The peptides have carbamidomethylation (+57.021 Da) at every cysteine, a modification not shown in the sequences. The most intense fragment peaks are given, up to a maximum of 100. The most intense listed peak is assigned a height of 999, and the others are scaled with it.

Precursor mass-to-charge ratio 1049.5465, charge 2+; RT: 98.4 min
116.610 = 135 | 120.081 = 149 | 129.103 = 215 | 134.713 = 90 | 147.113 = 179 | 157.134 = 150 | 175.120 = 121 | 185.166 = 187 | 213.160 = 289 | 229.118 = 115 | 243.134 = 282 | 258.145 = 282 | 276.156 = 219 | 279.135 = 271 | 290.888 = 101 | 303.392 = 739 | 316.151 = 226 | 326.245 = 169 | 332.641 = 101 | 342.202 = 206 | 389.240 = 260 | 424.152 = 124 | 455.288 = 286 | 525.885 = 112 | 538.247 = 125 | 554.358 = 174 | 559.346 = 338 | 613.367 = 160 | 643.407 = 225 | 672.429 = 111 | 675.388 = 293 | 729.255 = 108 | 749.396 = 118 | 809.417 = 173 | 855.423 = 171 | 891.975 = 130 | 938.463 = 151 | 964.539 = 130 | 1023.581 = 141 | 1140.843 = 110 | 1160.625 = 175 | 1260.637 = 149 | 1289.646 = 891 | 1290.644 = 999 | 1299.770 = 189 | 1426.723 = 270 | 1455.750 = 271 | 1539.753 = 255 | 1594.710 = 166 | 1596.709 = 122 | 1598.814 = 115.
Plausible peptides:
1. LSDLATAHEHTSYIGLLEK, 0.99
Modifications: none; Chemical formula: C93H148N24O31; Calculated mass: 2097.0742 Da; Error: +2.0 ppm
Peak annotations:
y5: 559.346
y2-18: 258.145
y12: 1426.723
y3: 389.240
b14: 1539.753
b3: 316.151
y2: 276.156
y1-18: 129.103
y1: 147.113
y10: 1160.625
b8: 809.417
b16(2+): 855.423
b9: 938.463
y9: 1023.581
y16(2+): 891.975
y13(2+): 749.396
y14: 1598.814
y6: 672.429

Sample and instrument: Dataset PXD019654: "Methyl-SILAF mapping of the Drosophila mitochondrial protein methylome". Sample origin: Drosophila melanogaster. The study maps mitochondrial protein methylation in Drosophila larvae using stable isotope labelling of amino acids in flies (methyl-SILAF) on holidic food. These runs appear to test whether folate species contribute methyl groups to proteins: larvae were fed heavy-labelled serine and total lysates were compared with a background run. Digested with trypsin. Fragmentation was carried out by HCD.